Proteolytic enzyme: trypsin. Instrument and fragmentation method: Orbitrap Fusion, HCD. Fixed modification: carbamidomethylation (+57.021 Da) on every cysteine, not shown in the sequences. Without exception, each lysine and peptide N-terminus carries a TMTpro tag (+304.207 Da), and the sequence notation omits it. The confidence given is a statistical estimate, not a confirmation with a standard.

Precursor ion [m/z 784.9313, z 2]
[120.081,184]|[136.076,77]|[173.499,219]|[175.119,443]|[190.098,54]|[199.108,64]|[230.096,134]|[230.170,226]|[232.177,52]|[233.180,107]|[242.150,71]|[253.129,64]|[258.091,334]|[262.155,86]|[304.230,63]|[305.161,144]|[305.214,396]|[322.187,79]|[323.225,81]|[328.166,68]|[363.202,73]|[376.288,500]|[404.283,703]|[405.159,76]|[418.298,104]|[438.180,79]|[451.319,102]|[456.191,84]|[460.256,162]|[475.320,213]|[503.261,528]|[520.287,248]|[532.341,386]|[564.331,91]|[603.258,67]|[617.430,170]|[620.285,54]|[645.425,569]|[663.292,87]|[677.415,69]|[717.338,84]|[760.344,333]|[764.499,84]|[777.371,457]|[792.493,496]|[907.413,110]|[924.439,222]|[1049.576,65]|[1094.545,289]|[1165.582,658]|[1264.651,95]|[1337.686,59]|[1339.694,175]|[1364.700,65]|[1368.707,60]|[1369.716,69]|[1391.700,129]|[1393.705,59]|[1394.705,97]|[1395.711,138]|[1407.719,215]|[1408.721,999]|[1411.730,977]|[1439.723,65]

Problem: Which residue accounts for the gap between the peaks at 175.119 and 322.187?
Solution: gap=147.068; residue=phenylalanine (F); residue mass=147.068

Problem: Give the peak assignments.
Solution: {"175.119": "y1 +R", "322.187": "y2 +F", "520.287": "y4 +PT", "777.371": "y6 +PC", "924.439": "y7 +F", "1094.545": "y9 +GI", "1165.582": "y10 +A", "404.283": "b1 +V", "475.320": "b2 +A", "532.341": "b3 +G", "645.425": "b4 +I", "792.493": "b5 +F", "1049.576": "b7 +PC", "305.161": "y2-NH3", "503.261": "y4-NH3", "663.292": "y5-NH3", "760.344": "y6-NH3", "907.413": "y7-NH3", "376.288": "a1", "617.430": "a4", "764.499": "a5", "199.108": "internal-PT", "230.096": "internal-PC-CO", "242.150": "internal-AGI", "258.091": "internal-PC", "405.159": "internal-FPC", "456.191": "internal-PCPT", "603.258": "internal-PCPTF", "120.081": "Imm-F", "305.214": "cleaved tag"}

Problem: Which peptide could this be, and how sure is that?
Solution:
1. VAGIFPCPTFR 99%

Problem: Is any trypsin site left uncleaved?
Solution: Missed sites: 0.

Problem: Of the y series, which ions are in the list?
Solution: y1, y2, y4, y6, y7, y9 and y10.

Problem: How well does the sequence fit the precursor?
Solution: The error is -1.6 ppm, given a calculated m/z of 784.9326.